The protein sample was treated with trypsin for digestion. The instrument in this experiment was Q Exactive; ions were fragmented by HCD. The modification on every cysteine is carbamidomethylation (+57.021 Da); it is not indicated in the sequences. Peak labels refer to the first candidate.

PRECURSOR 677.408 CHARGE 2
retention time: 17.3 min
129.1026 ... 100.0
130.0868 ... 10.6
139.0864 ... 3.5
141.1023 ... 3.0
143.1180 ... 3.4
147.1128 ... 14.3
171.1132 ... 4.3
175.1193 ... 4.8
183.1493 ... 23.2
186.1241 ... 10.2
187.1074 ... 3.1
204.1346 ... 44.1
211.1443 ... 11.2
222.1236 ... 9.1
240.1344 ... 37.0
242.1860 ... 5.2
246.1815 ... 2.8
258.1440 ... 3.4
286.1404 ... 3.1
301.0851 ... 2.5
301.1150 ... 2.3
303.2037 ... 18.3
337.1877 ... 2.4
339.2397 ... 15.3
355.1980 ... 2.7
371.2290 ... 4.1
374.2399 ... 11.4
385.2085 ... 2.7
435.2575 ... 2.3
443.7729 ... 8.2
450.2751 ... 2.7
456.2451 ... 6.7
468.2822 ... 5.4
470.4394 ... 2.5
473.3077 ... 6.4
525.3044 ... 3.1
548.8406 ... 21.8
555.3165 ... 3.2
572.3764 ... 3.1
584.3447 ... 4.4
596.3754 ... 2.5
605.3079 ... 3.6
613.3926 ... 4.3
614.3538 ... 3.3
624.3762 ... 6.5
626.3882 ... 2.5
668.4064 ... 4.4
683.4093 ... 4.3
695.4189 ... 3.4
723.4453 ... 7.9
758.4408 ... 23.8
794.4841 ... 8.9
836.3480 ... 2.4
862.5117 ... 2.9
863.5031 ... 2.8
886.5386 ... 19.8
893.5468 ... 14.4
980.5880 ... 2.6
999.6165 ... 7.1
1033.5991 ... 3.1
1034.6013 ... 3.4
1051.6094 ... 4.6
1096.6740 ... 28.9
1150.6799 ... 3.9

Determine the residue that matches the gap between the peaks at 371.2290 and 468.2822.
The spacing of 97.0532 matches proline (P), whose residue mass is 97.0528.

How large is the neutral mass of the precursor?
1352.801 Da. Working: subtract the proton mass 1.00728 from the m/z, then multiply by 2.

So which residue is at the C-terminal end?
K = lysine.

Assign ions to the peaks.
129.10 [y1-H2O] | 240.13 [b2-H2O] | 1096.67 [y10] | 548.84 [y10++] | 886.54 [y8] | 147.11 [y1] | 374.24 [y3] | 130.09 [y1-NH3] | 443.77 [y8++] | 468.28 [b4] | 668.41 [parent-H2O++] | 371.23 [b3] | 258.14 [b2] | 555.32 [b5] | 450.28 [b4-H2O] | 980.59 [b9] | 435.26 [y8-NH3++]

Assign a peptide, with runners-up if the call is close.
KEIPSAQIILNK
Conf.: highly likely, 95%